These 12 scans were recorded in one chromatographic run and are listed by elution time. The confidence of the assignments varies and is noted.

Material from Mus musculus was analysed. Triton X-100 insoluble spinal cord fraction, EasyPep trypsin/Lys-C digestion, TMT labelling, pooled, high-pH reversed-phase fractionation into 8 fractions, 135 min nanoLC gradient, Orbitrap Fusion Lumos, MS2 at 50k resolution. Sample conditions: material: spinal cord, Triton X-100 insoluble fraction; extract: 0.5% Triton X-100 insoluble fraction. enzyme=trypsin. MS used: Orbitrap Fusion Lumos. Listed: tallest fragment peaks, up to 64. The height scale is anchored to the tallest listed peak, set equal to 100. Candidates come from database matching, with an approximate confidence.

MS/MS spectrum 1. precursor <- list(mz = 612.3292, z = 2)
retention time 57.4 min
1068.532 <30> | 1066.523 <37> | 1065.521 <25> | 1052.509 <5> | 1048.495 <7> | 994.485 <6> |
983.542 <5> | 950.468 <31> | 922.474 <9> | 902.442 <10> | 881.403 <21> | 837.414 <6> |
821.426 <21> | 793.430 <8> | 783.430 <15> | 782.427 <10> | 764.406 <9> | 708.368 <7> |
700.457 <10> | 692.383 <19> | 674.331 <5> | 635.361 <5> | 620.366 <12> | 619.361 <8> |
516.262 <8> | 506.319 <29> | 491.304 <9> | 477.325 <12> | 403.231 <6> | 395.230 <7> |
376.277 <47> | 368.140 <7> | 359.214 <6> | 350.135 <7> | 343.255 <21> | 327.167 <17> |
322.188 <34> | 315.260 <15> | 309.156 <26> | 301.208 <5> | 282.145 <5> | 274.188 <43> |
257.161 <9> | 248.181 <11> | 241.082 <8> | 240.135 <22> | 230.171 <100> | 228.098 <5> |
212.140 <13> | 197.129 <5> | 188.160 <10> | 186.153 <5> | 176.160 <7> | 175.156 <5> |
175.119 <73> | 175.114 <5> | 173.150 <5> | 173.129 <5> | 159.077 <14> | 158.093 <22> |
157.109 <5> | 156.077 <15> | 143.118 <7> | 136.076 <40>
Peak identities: 175.119 is y1; 274.188 is y2; 403.231 is y3; 881.403 is y6; 343.255 is b1; 506.319 is b2; 692.383 is b3; 821.426 is b4; 950.468 is b5; 157.109 is y1-H2O; 158.093 is y1-NH3; 257.161 is y2-NH3; 315.260 is a1; 793.430 is a4; 922.474 is a5; 136.076 is imm(Y); 230.171 is tag ion
Possible identities:
1) [+229.1629]-IYE[+57.0215]EEVR - 50%
2) [+229.1629]-IYEE[+57.0215]EVR - 20%
3) other - 30%
The site of the modification is ambiguous.

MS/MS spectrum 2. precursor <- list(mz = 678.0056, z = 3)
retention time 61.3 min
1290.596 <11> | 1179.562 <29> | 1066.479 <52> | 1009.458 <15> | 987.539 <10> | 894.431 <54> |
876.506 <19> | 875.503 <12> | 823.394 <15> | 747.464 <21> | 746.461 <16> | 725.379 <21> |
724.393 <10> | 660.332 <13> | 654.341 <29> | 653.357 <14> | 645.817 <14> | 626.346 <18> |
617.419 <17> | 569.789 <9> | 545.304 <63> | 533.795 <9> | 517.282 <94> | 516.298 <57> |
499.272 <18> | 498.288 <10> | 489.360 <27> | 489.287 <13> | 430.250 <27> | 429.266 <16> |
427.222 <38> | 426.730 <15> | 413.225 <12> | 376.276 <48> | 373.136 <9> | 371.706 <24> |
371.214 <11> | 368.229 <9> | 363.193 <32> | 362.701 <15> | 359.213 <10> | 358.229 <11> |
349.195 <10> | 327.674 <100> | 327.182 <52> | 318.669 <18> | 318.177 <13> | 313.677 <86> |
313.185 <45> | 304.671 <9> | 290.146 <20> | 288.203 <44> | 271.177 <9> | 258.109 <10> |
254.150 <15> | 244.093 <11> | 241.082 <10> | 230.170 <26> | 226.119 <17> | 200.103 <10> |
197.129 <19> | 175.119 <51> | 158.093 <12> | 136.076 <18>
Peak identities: 175.119 is y1; 288.203 is y2; 545.304 is y4; 660.332 is y5; 823.394 is y6; 894.431 is y7; 1009.458 is y8; 1066.479 is y9; 1179.562 is y10; 358.229 is b1; 429.266 is b2; 516.298 is b3; 653.357 is b4; 327.182 is b4++; 724.393 is b5; 362.701 is b5++; 427.222 is b6++; 569.789 is b9++; 158.093 is y1-NH3; 271.177 is y2-NH3; 1290.596 is y11-H2O; 498.288 is b3-H2O; 499.272 is b3-NH3; 318.177 is b4-H2O++; 318.669 is b4-NH3++; 244.093 is DQ internal; 258.109 is QE internal; 373.136 is DQE internal; 136.076 is imm(Y); 230.170 is tag ion
Possible identities:
1) [+229.1629]-QASHAQ[+0.9840]LGDAYDQEIR - 60%
2) [+229.1629]-Q[+0.9840]ASHAQLGDAYDQEIR - 30%
The site of the modification is ambiguous.
Organism: Mus musculus

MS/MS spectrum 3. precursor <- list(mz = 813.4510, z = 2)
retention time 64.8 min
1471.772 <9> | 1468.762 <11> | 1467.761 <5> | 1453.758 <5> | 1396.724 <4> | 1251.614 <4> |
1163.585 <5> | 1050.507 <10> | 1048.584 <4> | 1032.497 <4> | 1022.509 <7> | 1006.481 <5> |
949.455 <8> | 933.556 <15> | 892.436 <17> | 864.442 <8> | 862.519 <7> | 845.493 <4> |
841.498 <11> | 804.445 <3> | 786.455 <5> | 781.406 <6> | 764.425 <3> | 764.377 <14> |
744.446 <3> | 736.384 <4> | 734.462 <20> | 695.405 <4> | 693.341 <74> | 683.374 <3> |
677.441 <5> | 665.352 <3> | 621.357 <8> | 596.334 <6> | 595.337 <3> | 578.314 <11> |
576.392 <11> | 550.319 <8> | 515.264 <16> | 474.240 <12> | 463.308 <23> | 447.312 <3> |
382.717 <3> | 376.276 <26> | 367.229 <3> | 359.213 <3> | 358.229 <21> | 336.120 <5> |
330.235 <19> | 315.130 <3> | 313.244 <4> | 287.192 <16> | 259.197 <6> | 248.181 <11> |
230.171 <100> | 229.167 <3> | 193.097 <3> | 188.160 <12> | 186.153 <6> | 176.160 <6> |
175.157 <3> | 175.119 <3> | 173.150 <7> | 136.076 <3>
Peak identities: nothing assigned
Possible identities: no reliable match

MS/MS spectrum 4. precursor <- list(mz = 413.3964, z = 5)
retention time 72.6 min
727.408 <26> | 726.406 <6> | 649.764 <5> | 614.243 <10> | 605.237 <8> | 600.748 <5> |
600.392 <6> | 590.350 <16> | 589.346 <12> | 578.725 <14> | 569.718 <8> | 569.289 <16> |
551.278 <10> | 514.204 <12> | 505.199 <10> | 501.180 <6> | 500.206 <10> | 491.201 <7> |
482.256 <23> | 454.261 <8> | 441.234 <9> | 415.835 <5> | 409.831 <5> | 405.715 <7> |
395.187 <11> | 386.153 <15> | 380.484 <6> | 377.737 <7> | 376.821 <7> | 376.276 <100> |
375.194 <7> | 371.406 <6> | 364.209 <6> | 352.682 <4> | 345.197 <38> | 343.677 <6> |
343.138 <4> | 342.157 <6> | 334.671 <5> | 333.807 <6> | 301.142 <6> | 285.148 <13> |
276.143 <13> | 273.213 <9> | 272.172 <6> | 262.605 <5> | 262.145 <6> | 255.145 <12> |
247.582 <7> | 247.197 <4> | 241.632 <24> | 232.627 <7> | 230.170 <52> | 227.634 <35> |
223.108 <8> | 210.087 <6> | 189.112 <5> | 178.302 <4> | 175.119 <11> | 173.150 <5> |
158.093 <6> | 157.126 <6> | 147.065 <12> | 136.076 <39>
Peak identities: 376.276 is y1; 454.261 is y6++; 345.197 is b1; 482.256 is b2; 241.632 is b2++; 569.289 is b3; 285.148 is b3++; 514.204 is b6++; 578.725 is b7++; 614.243 is b8++; 649.764 is b9++; 600.392 is y3-H2O; 232.627 is b2-H2O++; 551.278 is b3-H2O; 276.143 is b3-H2O++; 505.199 is b6-H2O++; 569.718 is b7-H2O++; 605.237 is b8-H2O++; 136.076 is imm(Y); 230.170 is tag ion
Possible identities:
1) [+229.1629]-DHSYQEEAAM[+15.9949]ELK[+229.1629] with a calcium ion in place of two protons (+37.947 Da); the site is not settled - 90%
Organism: Mus musculus

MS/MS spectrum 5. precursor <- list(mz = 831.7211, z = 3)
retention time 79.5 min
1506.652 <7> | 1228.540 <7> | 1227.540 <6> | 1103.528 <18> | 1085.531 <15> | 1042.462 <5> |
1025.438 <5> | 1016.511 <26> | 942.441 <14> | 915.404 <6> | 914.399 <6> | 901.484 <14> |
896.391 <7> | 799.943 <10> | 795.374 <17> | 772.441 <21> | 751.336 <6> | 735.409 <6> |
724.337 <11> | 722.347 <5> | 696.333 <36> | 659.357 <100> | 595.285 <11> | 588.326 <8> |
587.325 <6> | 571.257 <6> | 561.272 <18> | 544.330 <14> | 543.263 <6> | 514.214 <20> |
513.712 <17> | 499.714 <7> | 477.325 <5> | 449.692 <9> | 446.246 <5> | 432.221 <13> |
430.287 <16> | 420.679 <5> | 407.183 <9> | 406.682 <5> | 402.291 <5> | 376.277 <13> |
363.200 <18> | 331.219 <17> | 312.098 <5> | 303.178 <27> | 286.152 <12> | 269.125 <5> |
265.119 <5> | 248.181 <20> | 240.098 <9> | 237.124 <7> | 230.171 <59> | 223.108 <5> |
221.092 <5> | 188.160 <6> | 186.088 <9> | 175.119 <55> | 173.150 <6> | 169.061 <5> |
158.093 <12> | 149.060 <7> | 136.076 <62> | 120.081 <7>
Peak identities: 175.119 is y1; 303.178 is y2; 432.221 is y3; 595.285 is y4; 696.333 is y5; 914.399 is y6; 1042.462 is y7; 1227.540 is y9; 331.219 is b1; 430.287 is b2; 544.330 is b3; 659.357 is b4; 772.441 is b5; 901.484 is b6; 1016.511 is b7; 158.093 is y1-NH3; 286.152 is y2-NH3; 896.391 is y6-H2O; 1025.438 is y7-NH3; 1085.531 is b8-H2O; 402.291 is a2; 186.088 is GQ internal; 221.092 is YG internal; 237.124 is TY-CO internal; 265.119 is TY internal; 136.076 is imm(Y); 230.171 is tag ion; 915.404 is y6 isotope; 1228.540 is y9 isotope
Possible identities:
1) [+229.1629]-TVNDLEDSYGQQW[+31.9898]TYEQR - 90%
Calculated monoisotopic mass: 2492.1295 Da; Intensity explained: 64%; Cleavages seen: 15 of 17; Organism: Mus musculus

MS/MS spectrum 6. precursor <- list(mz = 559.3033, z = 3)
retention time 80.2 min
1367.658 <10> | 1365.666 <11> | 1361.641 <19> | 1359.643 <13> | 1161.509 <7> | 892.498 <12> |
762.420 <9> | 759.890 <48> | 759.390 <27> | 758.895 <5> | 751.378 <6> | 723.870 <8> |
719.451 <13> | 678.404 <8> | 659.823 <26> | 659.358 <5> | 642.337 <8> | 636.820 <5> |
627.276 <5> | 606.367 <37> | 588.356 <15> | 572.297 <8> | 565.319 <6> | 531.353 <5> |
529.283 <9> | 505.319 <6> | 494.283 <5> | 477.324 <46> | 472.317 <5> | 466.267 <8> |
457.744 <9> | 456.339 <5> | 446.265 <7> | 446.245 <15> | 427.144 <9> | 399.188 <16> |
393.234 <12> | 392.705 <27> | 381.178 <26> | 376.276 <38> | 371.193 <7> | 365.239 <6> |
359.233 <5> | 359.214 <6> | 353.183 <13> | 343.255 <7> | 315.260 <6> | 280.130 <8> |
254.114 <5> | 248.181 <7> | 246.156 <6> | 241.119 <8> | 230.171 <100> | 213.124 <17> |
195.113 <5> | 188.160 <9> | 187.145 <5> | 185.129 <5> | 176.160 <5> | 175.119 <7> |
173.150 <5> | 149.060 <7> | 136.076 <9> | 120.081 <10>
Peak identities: 376.276 is y1; 505.319 is y2; 762.420 is y4; 642.337 is y9++; 393.234 is b1; 494.283 is b2; 565.319 is b3; 678.404 is b4; 365.239 is a1; 136.076 is imm(Y); 230.171 is tag ion
Possible identities:
1) [+229.1629]-YTALVDQEEK[+229.1629] + a sodium ion in place of a proton (+21.982 Da) (site open) - 40%
2) other - 60%

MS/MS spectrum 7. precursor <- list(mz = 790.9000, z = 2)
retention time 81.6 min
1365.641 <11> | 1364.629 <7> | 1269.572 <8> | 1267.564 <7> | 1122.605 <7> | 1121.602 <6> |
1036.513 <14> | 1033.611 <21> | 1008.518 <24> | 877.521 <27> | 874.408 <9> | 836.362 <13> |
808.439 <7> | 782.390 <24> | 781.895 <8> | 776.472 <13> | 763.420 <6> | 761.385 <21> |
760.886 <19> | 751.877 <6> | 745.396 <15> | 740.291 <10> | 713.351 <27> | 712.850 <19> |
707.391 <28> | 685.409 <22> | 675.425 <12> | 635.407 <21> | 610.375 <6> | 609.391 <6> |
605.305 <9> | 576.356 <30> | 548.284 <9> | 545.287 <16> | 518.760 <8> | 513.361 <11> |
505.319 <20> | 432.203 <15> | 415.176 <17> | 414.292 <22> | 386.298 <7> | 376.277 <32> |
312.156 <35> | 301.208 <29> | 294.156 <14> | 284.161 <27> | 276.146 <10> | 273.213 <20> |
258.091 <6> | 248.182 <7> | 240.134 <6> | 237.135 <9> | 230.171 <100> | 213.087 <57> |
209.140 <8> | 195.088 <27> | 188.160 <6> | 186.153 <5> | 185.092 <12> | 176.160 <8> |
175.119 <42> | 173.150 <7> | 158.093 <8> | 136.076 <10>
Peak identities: 175.119 is y1; 432.203 is y3; 545.287 is y4; 874.408 is y7; 301.208 is b1; 414.292 is b2; 513.361 is b3; 707.391 is b5; 1036.513 is b8; 158.093 is y1-NH3; 415.176 is y3-NH3; 273.213 is a1; 386.298 is a2; 1008.518 is a8; 781.895 is p-H2O++; 782.390 is p-NH3++; 230.171 is tag ion
Possible identities:
1) [+229.1629]-ALVGDEAELPC[+57.0215]R with a sodium ion in place of a proton (+21.982 Da) (unlocalised) - 90%
Organism: Mus musculus

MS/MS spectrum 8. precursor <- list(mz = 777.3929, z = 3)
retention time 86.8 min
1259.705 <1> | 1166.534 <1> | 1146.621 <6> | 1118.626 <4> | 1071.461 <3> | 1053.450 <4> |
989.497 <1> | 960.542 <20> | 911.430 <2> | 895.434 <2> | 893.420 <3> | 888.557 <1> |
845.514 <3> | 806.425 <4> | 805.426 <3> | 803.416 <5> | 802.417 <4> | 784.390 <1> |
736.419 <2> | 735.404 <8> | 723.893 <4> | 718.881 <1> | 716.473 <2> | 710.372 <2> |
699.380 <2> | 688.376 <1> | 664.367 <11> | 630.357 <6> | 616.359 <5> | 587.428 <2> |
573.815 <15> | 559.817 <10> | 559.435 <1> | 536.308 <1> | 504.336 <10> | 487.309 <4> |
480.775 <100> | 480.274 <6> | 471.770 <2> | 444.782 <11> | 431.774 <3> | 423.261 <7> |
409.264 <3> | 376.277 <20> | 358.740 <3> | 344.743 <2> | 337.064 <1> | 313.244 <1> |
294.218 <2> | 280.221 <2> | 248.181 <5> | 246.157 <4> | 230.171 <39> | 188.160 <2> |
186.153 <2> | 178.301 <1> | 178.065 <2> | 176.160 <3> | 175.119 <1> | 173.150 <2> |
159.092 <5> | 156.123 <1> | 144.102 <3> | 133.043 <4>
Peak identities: nothing assigned
Possible identities: no confident match

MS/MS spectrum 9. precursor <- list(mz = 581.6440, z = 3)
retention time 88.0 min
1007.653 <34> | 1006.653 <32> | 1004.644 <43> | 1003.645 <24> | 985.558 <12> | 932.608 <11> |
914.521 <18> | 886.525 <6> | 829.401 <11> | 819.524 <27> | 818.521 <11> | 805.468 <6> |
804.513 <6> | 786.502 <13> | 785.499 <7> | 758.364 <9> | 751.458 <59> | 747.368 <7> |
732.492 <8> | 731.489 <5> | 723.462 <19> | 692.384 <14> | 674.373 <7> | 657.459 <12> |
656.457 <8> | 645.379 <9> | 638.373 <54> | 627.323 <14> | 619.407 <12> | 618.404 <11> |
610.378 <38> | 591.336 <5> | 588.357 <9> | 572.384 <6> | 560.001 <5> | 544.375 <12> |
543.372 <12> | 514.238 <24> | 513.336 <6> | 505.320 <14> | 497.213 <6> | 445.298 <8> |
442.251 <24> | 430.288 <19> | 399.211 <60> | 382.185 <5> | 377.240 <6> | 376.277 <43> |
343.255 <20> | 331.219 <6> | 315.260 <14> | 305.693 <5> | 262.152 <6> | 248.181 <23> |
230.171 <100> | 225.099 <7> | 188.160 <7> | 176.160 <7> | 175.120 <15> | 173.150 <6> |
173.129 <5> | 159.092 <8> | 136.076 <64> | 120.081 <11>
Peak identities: 175.120 is y1; 262.152 is y2; 399.211 is y3; 514.238 is y4; 627.323 is y5; 758.364 is y6; 829.401 is y7; 442.251 is b2; 638.373 is b4; 751.458 is b5; 914.521 is b6; 985.558 is b7; 382.185 is y3-NH3; 497.213 is y4-NH3; 610.378 is a4; 723.462 is a5; 886.525 is a6; 136.076 is imm(Y); 230.171 is tag ion
Possible identities:
1) [+229.1629]-Q[-17.0265]TPVLYAMLDHSR - 70%
2) other - 30%

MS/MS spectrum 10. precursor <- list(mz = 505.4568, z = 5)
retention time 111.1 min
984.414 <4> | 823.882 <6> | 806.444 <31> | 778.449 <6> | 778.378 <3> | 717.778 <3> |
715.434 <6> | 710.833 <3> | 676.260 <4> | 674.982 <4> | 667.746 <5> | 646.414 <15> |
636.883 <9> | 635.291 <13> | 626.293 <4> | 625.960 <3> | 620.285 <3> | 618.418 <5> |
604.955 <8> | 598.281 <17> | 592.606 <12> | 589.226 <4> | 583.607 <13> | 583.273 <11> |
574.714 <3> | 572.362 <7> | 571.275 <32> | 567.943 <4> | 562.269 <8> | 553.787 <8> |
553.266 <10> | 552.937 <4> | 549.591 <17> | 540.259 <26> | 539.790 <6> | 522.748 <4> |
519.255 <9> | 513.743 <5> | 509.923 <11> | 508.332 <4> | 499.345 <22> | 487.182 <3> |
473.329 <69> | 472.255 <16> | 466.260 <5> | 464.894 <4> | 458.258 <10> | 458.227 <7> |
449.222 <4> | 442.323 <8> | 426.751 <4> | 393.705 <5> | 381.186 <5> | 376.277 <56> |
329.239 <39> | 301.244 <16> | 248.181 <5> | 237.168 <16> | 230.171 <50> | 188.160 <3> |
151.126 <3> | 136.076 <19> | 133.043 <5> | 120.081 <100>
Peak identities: 376.277 is y1; 473.329 is y2; 237.168 is y2++; 522.748 is y6++; 571.275 is y7++; 329.239 is b1; 442.323 is b2; 499.345 is b3; 646.414 is b4; 806.444 is b5; 472.255 is b6++; 553.787 is b7++; 823.882 is b11++; 513.743 is y6-H2O++; 562.269 is y7-H2O++; 301.244 is a1; 618.418 is a4; 778.449 is a5; 120.081 is imm(F); 133.043 is imm(C(cam)); 136.076 is imm(Y); 230.171 is tag ion
Possible identities:
1) [+229.1629]-VLGFC[+57.0215]HYYLPEEQFPK[+229.1629] plus a calcium ion in place of two protons (+37.947 Da), site not determined - 90%
Organism: Mus musculus

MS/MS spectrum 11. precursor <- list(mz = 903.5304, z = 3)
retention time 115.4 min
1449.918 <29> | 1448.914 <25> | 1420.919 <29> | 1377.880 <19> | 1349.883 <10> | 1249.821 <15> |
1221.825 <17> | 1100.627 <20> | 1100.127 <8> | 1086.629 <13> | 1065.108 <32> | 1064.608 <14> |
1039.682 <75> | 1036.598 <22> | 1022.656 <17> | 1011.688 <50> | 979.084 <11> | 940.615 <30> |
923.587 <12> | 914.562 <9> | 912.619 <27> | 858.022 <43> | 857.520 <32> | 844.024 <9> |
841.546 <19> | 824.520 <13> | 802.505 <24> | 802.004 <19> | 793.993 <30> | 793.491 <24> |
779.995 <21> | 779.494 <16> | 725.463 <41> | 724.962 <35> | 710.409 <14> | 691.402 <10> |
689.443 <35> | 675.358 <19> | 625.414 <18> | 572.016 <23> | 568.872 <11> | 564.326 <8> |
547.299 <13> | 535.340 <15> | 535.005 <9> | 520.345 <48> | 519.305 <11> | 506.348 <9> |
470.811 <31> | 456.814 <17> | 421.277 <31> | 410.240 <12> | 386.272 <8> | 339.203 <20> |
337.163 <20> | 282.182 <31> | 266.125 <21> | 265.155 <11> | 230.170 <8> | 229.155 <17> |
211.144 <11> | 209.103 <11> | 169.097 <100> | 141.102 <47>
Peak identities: 229.155 is y2; 386.272 is b1; 841.546 is b5; 421.277 is b5++; 940.615 is b6; 470.811 is b6++; 1039.682 is b7; 520.345 is b7++; 568.872 is b8++; 1249.821 is b9; 625.414 is b9++; 1377.880 is b10; 689.443 is b10++; 1448.914 is b11; 724.962 is b11++; 793.491 is b12++; 914.562 is b14++; 979.084 is b15++; 1064.608 is b17++; 1100.127 is b18++; 211.144 is y2-H2O; 282.182 is y3-H2O; 824.520 is b5-NH3; 923.587 is b6-NH3; 1022.656 is b7-NH3; 912.619 is a6; 1011.688 is a7; 1221.825 is a9; 1349.883 is a10; 1420.919 is a11; 337.163 is QAH internal; 339.203 is PIQ internal; 410.240 is PIQA internal; 547.299 is PIQAH internal; 230.170 is tag ion; 725.463 is b11++ isotope; 793.993 is b12++ isotope; 1065.108 is b17++ isotope; 1100.627 is b18++ isotope; 1449.918 is b11 isotope
Possible identities:
1) [+229.1629]-RLTIQVVPIQAHQ[+0.9840]IENGALPALP - 60%
2) [+229.1629]-RLTIQVVPIQAHQIEN[+0.9840]GALPALP - 35%
The site of the modification is ambiguous.
Organism: Mus musculus

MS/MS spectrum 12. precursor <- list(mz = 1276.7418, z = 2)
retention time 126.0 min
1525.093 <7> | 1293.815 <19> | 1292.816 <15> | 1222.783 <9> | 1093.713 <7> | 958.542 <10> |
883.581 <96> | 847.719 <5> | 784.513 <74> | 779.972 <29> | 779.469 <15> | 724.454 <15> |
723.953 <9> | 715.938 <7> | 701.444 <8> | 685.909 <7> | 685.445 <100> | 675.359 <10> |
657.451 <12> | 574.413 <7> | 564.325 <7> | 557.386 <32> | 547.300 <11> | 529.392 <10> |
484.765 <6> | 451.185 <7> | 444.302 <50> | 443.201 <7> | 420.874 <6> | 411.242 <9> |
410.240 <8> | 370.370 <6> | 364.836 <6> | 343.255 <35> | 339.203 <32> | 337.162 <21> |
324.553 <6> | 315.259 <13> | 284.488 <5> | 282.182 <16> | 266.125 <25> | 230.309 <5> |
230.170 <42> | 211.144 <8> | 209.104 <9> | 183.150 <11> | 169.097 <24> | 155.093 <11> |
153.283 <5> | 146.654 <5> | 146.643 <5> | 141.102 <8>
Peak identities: 343.255 is b1; 444.302 is b2; 557.386 is b3; 685.445 is b4; 784.513 is b5; 883.581 is b6; 1093.713 is b8; 1292.816 is b10; 779.469 is b12++; 211.144 is y2-H2O; 282.182 is y3-H2O; 315.259 is a1; 529.392 is a3; 657.451 is a4; 141.102 is PA-CO internal; 169.097 is PA internal; 209.104 is AH internal; 266.125 is HQ internal; 337.162 is QAH internal; 339.203 is PIQ internal; 410.240 is PIQA internal; 547.300 is PIQAH internal; 675.359 is PIQAHQ internal; 230.170 is tag ion; 1293.815 is b10 isotope
Possible identities:
1) [+229.1629]-LTIQVVPIQAHQIEN[+0.9840]GALPALP - 85%
2) other - 15%
Calculated monoisotopic mass: 2551.4577 Da; Intensity explained: 76%; Cleavages seen: 9 of 21; Organism: Mus musculus